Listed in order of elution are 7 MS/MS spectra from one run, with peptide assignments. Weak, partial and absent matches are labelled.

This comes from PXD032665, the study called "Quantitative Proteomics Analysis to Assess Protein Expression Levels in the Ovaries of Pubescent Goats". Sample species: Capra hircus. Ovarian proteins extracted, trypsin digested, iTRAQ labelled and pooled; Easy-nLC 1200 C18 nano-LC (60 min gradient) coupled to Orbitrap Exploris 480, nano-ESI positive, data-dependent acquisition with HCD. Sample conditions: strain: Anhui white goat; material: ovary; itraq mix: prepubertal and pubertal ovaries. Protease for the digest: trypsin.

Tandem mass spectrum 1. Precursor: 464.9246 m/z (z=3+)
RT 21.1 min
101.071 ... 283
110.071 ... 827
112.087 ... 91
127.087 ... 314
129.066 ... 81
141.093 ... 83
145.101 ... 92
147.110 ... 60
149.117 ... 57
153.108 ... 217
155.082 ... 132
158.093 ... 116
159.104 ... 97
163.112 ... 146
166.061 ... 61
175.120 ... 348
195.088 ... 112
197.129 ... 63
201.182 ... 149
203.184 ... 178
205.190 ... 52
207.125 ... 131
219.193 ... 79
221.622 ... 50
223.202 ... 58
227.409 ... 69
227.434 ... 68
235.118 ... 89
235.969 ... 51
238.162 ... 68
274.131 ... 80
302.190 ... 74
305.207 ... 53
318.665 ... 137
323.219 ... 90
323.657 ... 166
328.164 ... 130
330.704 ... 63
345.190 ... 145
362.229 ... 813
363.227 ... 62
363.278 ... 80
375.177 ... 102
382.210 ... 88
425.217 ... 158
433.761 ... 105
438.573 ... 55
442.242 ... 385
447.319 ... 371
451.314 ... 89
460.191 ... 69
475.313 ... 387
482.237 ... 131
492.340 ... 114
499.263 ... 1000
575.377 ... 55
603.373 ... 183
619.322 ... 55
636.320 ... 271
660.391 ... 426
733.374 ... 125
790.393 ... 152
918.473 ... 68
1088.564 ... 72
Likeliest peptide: [+304.2054]-GLQGPHGPP[+15.9949]GR
Est. probability: 75%
Ions assigned:
101.071 ... 283 "Q immonium"
110.071 ... 827 "H immonium"
112.087 ... 91 "R-NH3 immonium"
127.087 ... 314 "int(GP-CO)"
129.066 ... 81 "none"
141.093 ... 83 "none"
145.101 ... 92 "none"
147.110 ... 60 "none"
149.117 ... 57 "none"
153.108 ... 217 "none"
155.082 ... 132 "int(GP)"
158.093 ... 116 "y1-NH3"
159.104 ... 97 "none"
163.112 ... 146 "none"
166.061 ... 61 "none"
175.120 ... 348 "y1"
195.088 ... 112 "int(HG)"
197.129 ... 63 "none"
201.182 ... 149 "none"
203.184 ... 178 "none"
205.190 ... 52 "none"
207.125 ... 131 "int(PH-CO)"
219.193 ... 79 "none"
221.622 ... 50 "y4^2+"
223.202 ... 58 "none"
227.409 ... 69 "none"
227.434 ... 68 "none"
235.118 ... 89 "int(PH)"
235.969 ... 51 "none"
238.162 ... 68 "none"
274.131 ... 80 "none"
302.190 ... 74 "none"
305.207 ... 53 "none"
318.665 ... 137 "y6^2+"
323.219 ... 90 "none"
323.657 ... 166 "none"
328.164 ... 130 "y3-NH3"
330.704 ... 63 "none"
345.190 ... 145 "y3"
362.229 ... 813 "b1"
363.227 ... 62 "none"
363.278 ... 80 "none"
375.177 ... 102 "none"
382.210 ... 88 "none"
425.217 ... 158 "y4-NH3"
433.761 ... 105 "none"
438.573 ... 55 "none"
442.242 ... 385 "y4"
447.319 ... 371 "a2"
451.314 ... 89 "none"
460.191 ... 69 "none"
475.313 ... 387 "b2"
482.237 ... 131 "y5-NH3"
492.340 ... 114 "none"
499.263 ... 1000 "y5"
575.377 ... 55 "a3"
603.373 ... 183 "b3"
619.322 ... 55 "none"
636.320 ... 271 "y6"
660.391 ... 426 "b4"
733.374 ... 125 "y7"
790.393 ... 152 "y8"
918.473 ... 68 "none"
1088.564 ... 72 "none"

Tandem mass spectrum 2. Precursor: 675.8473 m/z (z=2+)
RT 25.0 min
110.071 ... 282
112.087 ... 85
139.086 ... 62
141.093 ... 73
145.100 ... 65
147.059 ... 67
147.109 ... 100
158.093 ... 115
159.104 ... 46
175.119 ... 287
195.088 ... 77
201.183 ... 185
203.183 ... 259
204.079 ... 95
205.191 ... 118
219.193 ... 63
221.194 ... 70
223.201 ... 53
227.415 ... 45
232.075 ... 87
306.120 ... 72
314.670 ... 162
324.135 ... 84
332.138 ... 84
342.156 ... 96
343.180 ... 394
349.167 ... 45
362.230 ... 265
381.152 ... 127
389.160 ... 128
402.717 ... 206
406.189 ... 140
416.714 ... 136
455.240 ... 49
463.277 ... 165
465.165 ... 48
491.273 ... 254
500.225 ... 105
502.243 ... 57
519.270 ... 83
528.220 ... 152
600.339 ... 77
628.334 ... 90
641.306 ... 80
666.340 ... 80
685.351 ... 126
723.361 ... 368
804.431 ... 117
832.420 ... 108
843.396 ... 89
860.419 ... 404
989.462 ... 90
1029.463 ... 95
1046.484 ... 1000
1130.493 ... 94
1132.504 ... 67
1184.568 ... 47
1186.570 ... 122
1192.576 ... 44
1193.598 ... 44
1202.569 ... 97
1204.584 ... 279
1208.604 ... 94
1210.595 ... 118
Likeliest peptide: [+304.2054]-GEHGFIGC[+71.0371]R
Est. probability: 90%
Modifications: an iTRAQ 8-plex tag on the N-terminus and propionamide on C8
Ions assigned:
110.071 ... 282 "H immonium"
112.087 ... 85 "R-NH3 immonium"
139.086 ... 62 "none"
141.093 ... 73 "none"
145.100 ... 65 "none"
147.059 ... 67 "none"
147.109 ... 100 "none"
158.093 ... 115 "y1-NH3"
159.104 ... 46 "none"
175.119 ... 287 "y1"
195.088 ... 77 "int(HG)"
201.183 ... 185 "none"
203.183 ... 259 "none"
204.079 ... 95 "int(GC[+71.0371]-CO)"
205.191 ... 118 "none"
219.193 ... 63 "none"
221.194 ... 70 "none"
223.201 ... 53 "none"
227.415 ... 45 "none"
232.075 ... 87 "int(GC[+71.0371])"
306.120 ... 72 "none"
314.670 ... 162 "none"
324.135 ... 84 "none"
332.138 ... 84 "y2-NH3"
342.156 ... 96 "int(HGF)"
343.180 ... 394 "b4^2+"
349.167 ... 45 "y2"
362.230 ... 265 "b1"
381.152 ... 127 "none"
389.160 ... 128 "y3-NH3"
402.717 ... 206 "none"
406.189 ... 140 "y3"
416.714 ... 136 "b5^2+"
455.240 ... 49 "int(HGFI)"
463.277 ... 165 "a2"
465.165 ... 48 "none"
491.273 ... 254 "b2"
500.225 ... 105 "none"
502.243 ... 57 "y4-NH3"
519.270 ... 83 "y4"
528.220 ... 152 "none"
600.339 ... 77 "a3"
628.334 ... 90 "b3"
641.306 ... 80 "none"
666.340 ... 80 "y5"
685.351 ... 126 "b4"
723.361 ... 368 "y6"
804.431 ... 117 "a5"
832.420 ... 108 "b5"
843.396 ... 89 "y7-NH3"
860.419 ... 404 "y7"
989.462 ... 90 "y8"
1029.463 ... 95 "none"
1046.484 ... 1000 "none"
1130.493 ... 94 "none"
1132.504 ... 67 "none"
1184.568 ... 47 "none"
1186.570 ... 122 "none"
1192.576 ... 44 "none"
1193.598 ... 44 "none"
1202.569 ... 97 "none"
1204.584 ... 279 "none"
1208.604 ... 94 "none"
1210.595 ... 118 "none"

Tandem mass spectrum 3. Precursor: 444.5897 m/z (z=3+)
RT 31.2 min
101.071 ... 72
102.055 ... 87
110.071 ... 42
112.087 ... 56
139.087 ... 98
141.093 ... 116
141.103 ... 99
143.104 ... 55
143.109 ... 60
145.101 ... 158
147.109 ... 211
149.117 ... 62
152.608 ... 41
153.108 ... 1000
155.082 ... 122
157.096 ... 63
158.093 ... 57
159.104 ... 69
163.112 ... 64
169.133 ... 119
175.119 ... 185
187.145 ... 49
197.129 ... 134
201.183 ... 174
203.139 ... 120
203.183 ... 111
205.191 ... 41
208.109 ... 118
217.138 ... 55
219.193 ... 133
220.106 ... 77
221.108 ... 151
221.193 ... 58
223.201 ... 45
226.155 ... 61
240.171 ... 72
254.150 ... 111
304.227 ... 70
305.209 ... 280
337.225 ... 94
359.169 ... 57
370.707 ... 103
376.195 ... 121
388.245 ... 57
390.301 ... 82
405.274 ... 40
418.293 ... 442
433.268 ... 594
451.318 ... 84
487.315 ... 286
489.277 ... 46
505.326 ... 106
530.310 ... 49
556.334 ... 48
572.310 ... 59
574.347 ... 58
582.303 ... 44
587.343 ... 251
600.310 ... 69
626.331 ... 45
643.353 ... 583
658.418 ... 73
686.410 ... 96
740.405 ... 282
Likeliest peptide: [+304.2054]-LSSPAT[-18.0106]LNSR
Est. probability: 90%
Modifications: an iTRAQ 8-plex tag on the N-terminus and dehydration on T6
Ions assigned:
101.071 ... 72 "none"
102.055 ... 87 "none"
110.071 ... 42 "none"
112.087 ... 56 "R-NH3 immonium"
139.087 ... 98 "none"
141.093 ... 116 "none"
141.103 ... 99 "none"
143.104 ... 55 "none"
143.109 ... 60 "none"
145.101 ... 158 "none"
147.109 ... 211 "none"
149.117 ... 62 "none"
152.608 ... 41 "none"
153.108 ... 1000 "none"
155.082 ... 122 "none"
157.096 ... 63 "none"
158.093 ... 57 "y1-NH3"
159.104 ... 69 "none"
163.112 ... 64 "none"
169.133 ... 119 "none"
175.119 ... 185 "y1"
187.145 ... 49 "none"
197.129 ... 134 "none"
201.183 ... 174 "none"
203.139 ... 120 "none"
203.183 ... 111 "none"
205.191 ... 41 "none"
208.109 ... 118 "none"
217.138 ... 55 "none"
219.193 ... 133 "none"
220.106 ... 77 "none"
221.108 ... 151 "none"
221.193 ... 58 "none"
223.201 ... 45 "none"
226.155 ... 61 "none"
240.171 ... 72 "none"
254.150 ... 111 "none"
304.227 ... 70 "none"
305.209 ... 280 "none"
337.225 ... 94 "none"
359.169 ... 57 "y3-NH3"
370.707 ... 103 "y7^2+"
376.195 ... 121 "y3"
388.245 ... 57 "none"
390.301 ... 82 "a1"
405.274 ... 40 "none"
418.293 ... 442 "b1"
433.268 ... 594 "none"
451.318 ... 84 "none"
487.315 ... 286 "b2-H2O"
489.277 ... 46 "y4"
505.326 ... 106 "b2"
530.310 ... 49 "none"
556.334 ... 48 "none"
572.310 ... 59 "y5"
574.347 ... 58 "b3-H2O"
582.303 ... 44 "none"
587.343 ... 251 "none"
600.310 ... 69 "none"
626.331 ... 45 "y6-NH3"
643.353 ... 583 "y6"
658.418 ... 73 "none"
686.410 ... 96 "none"
740.405 ... 282 "y7"

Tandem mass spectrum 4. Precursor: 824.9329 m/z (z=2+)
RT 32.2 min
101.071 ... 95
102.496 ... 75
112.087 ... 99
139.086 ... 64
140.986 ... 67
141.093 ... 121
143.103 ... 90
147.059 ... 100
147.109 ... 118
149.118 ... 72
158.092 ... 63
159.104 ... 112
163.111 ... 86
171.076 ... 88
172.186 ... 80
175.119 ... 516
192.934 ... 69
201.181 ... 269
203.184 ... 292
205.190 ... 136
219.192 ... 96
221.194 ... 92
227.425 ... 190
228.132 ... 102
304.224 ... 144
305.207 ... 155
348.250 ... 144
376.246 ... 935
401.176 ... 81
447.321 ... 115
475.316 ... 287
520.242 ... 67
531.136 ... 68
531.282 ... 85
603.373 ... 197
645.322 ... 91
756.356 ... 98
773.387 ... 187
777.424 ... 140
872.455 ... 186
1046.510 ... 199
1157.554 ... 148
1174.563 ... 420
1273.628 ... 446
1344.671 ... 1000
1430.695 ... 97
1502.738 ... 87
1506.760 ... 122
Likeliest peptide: [+304.2054]-AVQC[+71.0371]VQNLNER
Est. probability: 90%
Modifications: an iTRAQ 8-plex tag on the N-terminus and propionamide on C4
Ions assigned:
101.071 ... 95 "Q immonium"
102.496 ... 75 "none"
112.087 ... 99 "R-NH3 immonium"
139.086 ... 64 "none"
140.986 ... 67 "none"
141.093 ... 121 "none"
143.103 ... 90 "none"
147.059 ... 100 "none"
147.109 ... 118 "none"
149.118 ... 72 "none"
158.092 ... 63 "y1-NH3"
159.104 ... 112 "none"
163.111 ... 86 "none"
171.076 ... 88 "none"
172.186 ... 80 "none"
175.119 ... 516 "y1"
192.934 ... 69 "none"
201.181 ... 269 "none"
203.184 ... 292 "none"
205.190 ... 136 "none"
219.192 ... 96 "none"
221.194 ... 92 "none"
227.425 ... 190 "none"
228.132 ... 102 "int(VQ)"
304.224 ... 144 "none"
305.207 ... 155 "none"
348.250 ... 144 "a1"
376.246 ... 935 "b1"
401.176 ... 81 "y3-NH3"
447.321 ... 115 "a2"
475.316 ... 287 "b2"
520.242 ... 67 "none"
531.136 ... 68 "none"
531.282 ... 85 "y4"
603.373 ... 197 "b3"
645.322 ... 91 "y5"
756.356 ... 98 "y6-NH3"
773.387 ... 187 "y6"
777.424 ... 140 "b4"
872.455 ... 186 "y7"
1046.510 ... 199 "y8"
1157.554 ... 148 "y9-NH3"
1174.563 ... 420 "y9"
1273.628 ... 446 "y10"
1344.671 ... 1000 "none"
1430.695 ... 97 "none"
1502.738 ... 87 "none"
1506.760 ... 122 "none"

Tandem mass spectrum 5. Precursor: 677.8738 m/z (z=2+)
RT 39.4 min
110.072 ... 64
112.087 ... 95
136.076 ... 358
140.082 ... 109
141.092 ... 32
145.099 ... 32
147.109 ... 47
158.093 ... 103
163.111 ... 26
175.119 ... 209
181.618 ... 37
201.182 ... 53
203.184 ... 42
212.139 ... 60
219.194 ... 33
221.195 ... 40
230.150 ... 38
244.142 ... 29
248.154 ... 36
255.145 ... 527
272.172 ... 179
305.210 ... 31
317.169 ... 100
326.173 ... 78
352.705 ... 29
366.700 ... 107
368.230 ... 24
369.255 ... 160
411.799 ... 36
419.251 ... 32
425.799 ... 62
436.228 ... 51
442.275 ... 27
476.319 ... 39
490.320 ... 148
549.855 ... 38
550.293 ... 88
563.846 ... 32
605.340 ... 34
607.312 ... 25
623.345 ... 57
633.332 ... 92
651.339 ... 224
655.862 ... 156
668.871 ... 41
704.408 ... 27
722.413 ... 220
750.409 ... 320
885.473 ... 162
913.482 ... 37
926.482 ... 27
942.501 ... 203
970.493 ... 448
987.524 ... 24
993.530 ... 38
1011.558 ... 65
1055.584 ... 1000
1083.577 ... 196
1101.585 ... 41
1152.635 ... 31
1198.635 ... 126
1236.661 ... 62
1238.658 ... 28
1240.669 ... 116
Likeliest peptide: [+304.2054]-GM[+57.0215]TVYGLPR
Est. probability: 70%
Ions assigned:
110.072 ... 64 "none"
112.087 ... 95 "R-NH3 immonium"
136.076 ... 358 "Y immonium"
140.082 ... 109 "none"
141.092 ... 32 "none"
145.099 ... 32 "none"
147.109 ... 47 "none"
158.093 ... 103 "y1-NH3"
163.111 ... 26 "none"
175.119 ... 209 "y1"
181.618 ... 37 "none"
201.182 ... 53 "none"
203.184 ... 42 "none"
212.139 ... 60 "none"
219.194 ... 33 "none"
221.195 ... 40 "none"
230.150 ... 38 "none"
244.142 ... 29 "none"
248.154 ... 36 "none"
255.145 ... 527 "y2-NH3"
272.172 ... 179 "y2"
305.210 ... 31 "intact tag"
317.169 ... 100 "none"
326.173 ... 78 "none"
352.705 ... 29 "y6^2+"
366.700 ... 107 "none"
368.230 ... 24 "y3-NH3"
369.255 ... 160 "none"
411.799 ... 36 "none"
419.251 ... 32 "none"
425.799 ... 62 "none"
436.228 ... 51 "none"
442.275 ... 27 "y4"
476.319 ... 39 "none"
490.320 ... 148 "none"
549.855 ... 38 "none"
550.293 ... 88 "b2"
563.846 ... 32 "none"
605.340 ... 34 "y5"
607.312 ... 25 "none"
623.345 ... 57 "a3"
633.332 ... 92 "b3-H2O"
651.339 ... 224 "b3"
655.862 ... 156 "none"
668.871 ... 41 "prec-H2O^2+"
704.408 ... 27 "y6"
722.413 ... 220 "a4"
750.409 ... 320 "b4"
885.473 ... 162 "a5"
913.482 ... 37 "b5"
926.482 ... 27 "none"
942.501 ... 203 "a6"
970.493 ... 448 "b6"
987.524 ... 24 "none"
993.530 ... 38 "y8"
1011.558 ... 65 "none"
1055.584 ... 1000 "a7"
1083.577 ... 196 "b7"
1101.585 ... 41 "none"
1152.635 ... 31 "none"
1198.635 ... 126 "none"
1236.661 ... 62 "none"
1238.658 ... 28 "none"
1240.669 ... 116 "none"

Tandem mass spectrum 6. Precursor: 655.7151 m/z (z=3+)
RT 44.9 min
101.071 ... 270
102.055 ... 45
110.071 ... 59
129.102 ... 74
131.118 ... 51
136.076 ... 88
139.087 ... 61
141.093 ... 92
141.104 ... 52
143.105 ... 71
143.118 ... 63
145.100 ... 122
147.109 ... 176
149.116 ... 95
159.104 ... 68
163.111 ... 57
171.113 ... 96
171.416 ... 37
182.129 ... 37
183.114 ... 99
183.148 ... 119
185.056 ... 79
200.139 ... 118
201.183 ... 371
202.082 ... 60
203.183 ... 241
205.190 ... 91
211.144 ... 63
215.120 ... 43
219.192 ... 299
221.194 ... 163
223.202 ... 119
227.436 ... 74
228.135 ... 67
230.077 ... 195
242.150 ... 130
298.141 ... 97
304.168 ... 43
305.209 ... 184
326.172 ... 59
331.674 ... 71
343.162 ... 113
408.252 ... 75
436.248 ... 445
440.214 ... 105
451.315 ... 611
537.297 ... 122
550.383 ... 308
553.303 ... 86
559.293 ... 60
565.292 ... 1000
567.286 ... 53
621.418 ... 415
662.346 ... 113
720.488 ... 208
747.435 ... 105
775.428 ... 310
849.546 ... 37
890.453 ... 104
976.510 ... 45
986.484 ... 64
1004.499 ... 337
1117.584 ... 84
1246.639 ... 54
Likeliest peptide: [+304.2054]-MEPLN[+0.9840]NLQVAVK[+304.2054]
Est. probability: 95%
Runners-up: [+304.2054]-MEPLNN[+0.9840]LQVAVK[+304.2054] (prob. 5%)
Modifications: an iTRAQ 8-plex tag on the N-terminus, deamidation on N5 and an iTRAQ 8-plex tag on K12
Ions assigned under the best match:
101.071 ... 270 "Q immonium"
102.055 ... 45 "E immonium"
110.071 ... 59 "none"
129.102 ... 74 "none"
131.118 ... 51 "none"
136.076 ... 88 "none"
139.087 ... 61 "none"
141.093 ... 92 "none"
141.104 ... 52 "none"
143.105 ... 71 "none"
143.118 ... 63 "int(VA-CO)"
145.100 ... 122 "none"
147.109 ... 176 "none"
149.116 ... 95 "none"
159.104 ... 68 "none"
163.111 ... 57 "none"
171.113 ... 96 "int(VA)"
171.416 ... 37 "none"
182.129 ... 37 "none"
183.114 ... 99 "none"
183.148 ... 119 "int(PL-CO)"
185.056 ... 79 "none"
200.139 ... 118 "int(NL-CO)"
201.183 ... 371 "none"
202.082 ... 60 "int(N[+0.9840]N-CO)"
203.183 ... 241 "none"
205.190 ... 91 "none"
211.144 ... 63 "int(PL)"
215.120 ... 43 "none"
219.192 ... 299 "none"
221.194 ... 163 "none"
223.202 ... 119 "none"
227.436 ... 74 "none"
228.135 ... 67 "int(NL)"
230.077 ... 195 "int(N[+0.9840]N)"
242.150 ... 130 "int(LQ)"
298.141 ... 97 "none"
304.168 ... 43 "none"
305.209 ... 184 "intact tag"
326.172 ... 59 "none"
331.674 ... 71 "none"
343.162 ... 113 "none"
408.252 ... 75 "a1"
436.248 ... 445 "b1"
440.214 ... 105 "int(PLN[+0.9840]N)"
451.315 ... 611 "y1"
537.297 ... 122 "a2"
550.383 ... 308 "y2"
553.303 ... 86 "none"
559.293 ... 60 "none"
565.292 ... 1000 "b2"
567.286 ... 53 "none"
621.418 ... 415 "y3"
662.346 ... 113 "b3"
720.488 ... 208 "y4"
747.435 ... 105 "a4"
775.428 ... 310 "b4"
849.546 ... 37 "none"
890.453 ... 104 "b5"
976.510 ... 45 "none"
986.484 ... 64 "b6-H2O"
1004.499 ... 337 "b6"
1117.584 ... 84 "b7"
1246.639 ... 54 "none"

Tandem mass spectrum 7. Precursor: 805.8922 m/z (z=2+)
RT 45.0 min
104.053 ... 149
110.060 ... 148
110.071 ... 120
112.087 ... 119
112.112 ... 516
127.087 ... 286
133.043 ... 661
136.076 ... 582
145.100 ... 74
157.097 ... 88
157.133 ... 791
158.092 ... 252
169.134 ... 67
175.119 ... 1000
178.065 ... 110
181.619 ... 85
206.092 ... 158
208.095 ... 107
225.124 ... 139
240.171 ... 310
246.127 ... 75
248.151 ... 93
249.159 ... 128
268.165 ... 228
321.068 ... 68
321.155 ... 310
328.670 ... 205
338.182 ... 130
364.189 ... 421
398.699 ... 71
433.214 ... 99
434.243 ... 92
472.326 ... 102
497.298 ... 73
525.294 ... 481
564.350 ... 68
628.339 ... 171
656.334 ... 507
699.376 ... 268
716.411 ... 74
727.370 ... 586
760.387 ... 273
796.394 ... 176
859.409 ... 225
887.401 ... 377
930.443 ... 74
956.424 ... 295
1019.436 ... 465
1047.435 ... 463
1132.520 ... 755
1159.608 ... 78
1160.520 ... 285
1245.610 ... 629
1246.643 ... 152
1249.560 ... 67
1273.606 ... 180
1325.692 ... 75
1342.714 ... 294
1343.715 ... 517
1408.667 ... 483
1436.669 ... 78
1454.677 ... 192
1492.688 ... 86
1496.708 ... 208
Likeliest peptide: [+304.2054]-YM[+57.0215]AC[+57.0215]C[+57.0215]LLYR
Est. probability: 25%
Ions assigned:
104.053 ... 149 "M immonium"
110.060 ... 148 "none"
110.071 ... 120 "none"
112.087 ... 119 "R-NH3 immonium"
112.112 ... 516 "none"
127.087 ... 286 "none"
133.043 ... 661 "C(cam) immonium"
136.076 ... 582 "Y immonium"
145.100 ... 74 "none"
157.097 ... 88 "none"
157.133 ... 791 "none"
158.092 ... 252 "y1-NH3"
169.134 ... 67 "none"
175.119 ... 1000 "y1"
178.065 ... 110 "none"
181.619 ... 85 "none"
206.092 ... 158 "none"
208.095 ... 107 "none"
225.124 ... 139 "none"
240.171 ... 310 "none"
246.127 ... 75 "none"
248.151 ... 93 "none"
249.159 ... 128 "none"
268.165 ... 228 "none"
321.068 ... 68 "none"
321.155 ... 310 "y2-NH3"
328.670 ... 205 "none"
338.182 ... 130 "y2"
364.189 ... 421 "none"
398.699 ... 71 "none"
433.214 ... 99 "none"
434.243 ... 92 "y3-NH3"
472.326 ... 102 "none"
497.298 ... 73 "none"
525.294 ... 481 "none"
564.350 ... 68 "y4"
628.339 ... 171 "a2"
656.334 ... 507 "b2"
699.376 ... 268 "a3"
716.411 ... 74 "none"
727.370 ... 586 "b3"
760.387 ... 273 "none"
796.394 ... 176 "none"
859.409 ... 225 "a4"
887.401 ... 377 "b4"
930.443 ... 74 "none"
956.424 ... 295 "none"
1019.436 ... 465 "a5"
1047.435 ... 463 "b5"
1132.520 ... 755 "a6"
1159.608 ... 78 "none"
1160.520 ... 285 "b6"
1245.610 ... 629 "a7"
1246.643 ... 152 "none"
1249.560 ... 67 "none"
1273.606 ... 180 "b7"
1325.692 ... 75 "none"
1342.714 ... 294 "none"
1343.715 ... 517 "none"
1408.667 ... 483 "a8"
1436.669 ... 78 "b8"
1454.677 ... 192 "none"
1492.688 ... 86 "none"
1496.708 ... 208 "none"